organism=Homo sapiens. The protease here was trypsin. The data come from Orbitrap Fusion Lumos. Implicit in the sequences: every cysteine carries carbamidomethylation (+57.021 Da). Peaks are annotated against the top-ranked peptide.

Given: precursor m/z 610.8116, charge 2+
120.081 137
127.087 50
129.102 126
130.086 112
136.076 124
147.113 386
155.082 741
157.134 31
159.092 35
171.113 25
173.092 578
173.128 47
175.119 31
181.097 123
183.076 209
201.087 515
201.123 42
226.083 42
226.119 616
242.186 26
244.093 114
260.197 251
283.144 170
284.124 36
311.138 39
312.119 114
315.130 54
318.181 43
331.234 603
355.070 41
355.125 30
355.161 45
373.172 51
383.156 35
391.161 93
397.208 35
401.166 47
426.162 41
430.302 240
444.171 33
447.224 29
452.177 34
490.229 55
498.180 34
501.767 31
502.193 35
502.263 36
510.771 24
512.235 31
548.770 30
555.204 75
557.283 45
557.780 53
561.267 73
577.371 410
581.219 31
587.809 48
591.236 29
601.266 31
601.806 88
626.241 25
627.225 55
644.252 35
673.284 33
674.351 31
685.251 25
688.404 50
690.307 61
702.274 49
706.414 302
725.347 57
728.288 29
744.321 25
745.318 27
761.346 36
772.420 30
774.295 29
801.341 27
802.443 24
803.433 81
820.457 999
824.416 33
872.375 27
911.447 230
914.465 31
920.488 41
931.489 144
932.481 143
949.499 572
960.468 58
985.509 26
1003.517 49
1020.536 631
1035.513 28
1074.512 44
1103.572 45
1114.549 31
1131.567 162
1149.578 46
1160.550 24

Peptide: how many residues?
Residue count: 11.

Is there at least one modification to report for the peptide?
Yes. To be listed: formylation on T2.

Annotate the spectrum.
120.081 is F immonium, 129.102 is y1-18, 130.086 is y1-17, 147.113 is y1, 171.113 is int(VA), 173.092 is a2, 183.076 is b2-18, 201.087 is b2, 226.083 is int(EN-18), 242.186 is y2-18, 244.093 is int(EN), 260.197 is y2, 315.130 is int(AEN), 318.181 is int(FVA), 331.234 is y3, 373.172 is a4, 383.156 is b4-18, 391.161 is int(NEF), 401.166 is b4, 430.302 is y4, 444.171 is int(T[Formyl]AEN), 447.224 is int(EFVA), 490.229 is int(NEFV), 498.180 is b5-17, 501.767 is y9-18^2, 502.263 is y9-17^2, 510.771 is y9^2, 577.371 is y5, 601.806 is parent-18^2, 626.241 is b6-18, 627.225 is b6-17, 644.252 is b6, 688.404 is y6-18, 706.414 is y6, 774.295 is b7-17, 802.443 is y7-18, 803.433 is y7-17, 820.457 is y7, 872.375 is b8-18, 931.489 is y8-18, 932.481 is y8-17, 949.499 is y8, 1003.517 is y9-17, 1020.536 is y9, 1074.512 is b10, 1131.567 is y10-18, 1149.578 is y10

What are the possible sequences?
AT[Formyl]AENEFVALK
ID confidence: 90%

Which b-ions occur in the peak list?
b2, b4, b6 and b10.

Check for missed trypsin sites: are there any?
Missed cleavages: none.

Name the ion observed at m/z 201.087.
The peak at m/z 201.087 comes from b2, that is, the first 2 residues (AT), charge 1+.